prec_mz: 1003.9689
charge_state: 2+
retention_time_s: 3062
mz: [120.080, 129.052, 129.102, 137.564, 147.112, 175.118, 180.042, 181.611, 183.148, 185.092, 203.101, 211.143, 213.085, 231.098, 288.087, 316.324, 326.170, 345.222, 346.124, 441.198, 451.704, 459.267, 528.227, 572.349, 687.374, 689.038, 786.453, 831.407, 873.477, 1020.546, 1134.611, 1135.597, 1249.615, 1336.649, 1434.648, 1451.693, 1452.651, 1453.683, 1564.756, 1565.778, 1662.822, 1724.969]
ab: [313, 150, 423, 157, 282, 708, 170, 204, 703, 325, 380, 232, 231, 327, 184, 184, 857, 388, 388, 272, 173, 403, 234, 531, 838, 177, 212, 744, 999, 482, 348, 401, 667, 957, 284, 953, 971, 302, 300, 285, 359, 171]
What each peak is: 120.080: immonium F | 175.118: y1 | 183.148: int. PL-CO | 203.101: a2 | 211.143: int. PL | 213.085: b2-H2O | 231.098: b2 | 326.170: int. DPL | 345.222: y3 | 346.124: b3 | 441.198: int. DPLD | 459.267: y4 | 528.227: int. PLDSD | 572.349: y5 | 687.374: y6 | 786.453: y7 | 831.407: y15++ | 873.477: y8 | 1020.546: y9 | 1249.615: y11 | 1336.649: y12 | 1434.648: y13-NH3 | 1564.756: y14
Possible peptides:
1. TEDPLDSDNFSVDLNGLR [very high, 99%]
Formula: C84H131N23O34
Theoretical neutral mass: 2005.9229 Da
Matched intensity: 65%
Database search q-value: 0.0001
Precursor neutral mass: 2005.923 Da

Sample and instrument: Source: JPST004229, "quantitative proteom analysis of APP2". The specimen is from Arabidopsis thaliana. The study examines how Rubisco large subunit (RbcL) in Arabidopsis is processed at its N-terminus by chloroplast aminopeptidases (MetAP1C, AMPP2) and the acetyltransferase GNAT7. It asks how disrupting this pathway affects Rubisco assembly, stimulation and stability. This dataset is a quantitative proteome analysis related to AMPP2. For digestion, trypsin was used. The mass spectrometer used was Orbitrap Exploris 480, with HCD as the fragmentation method.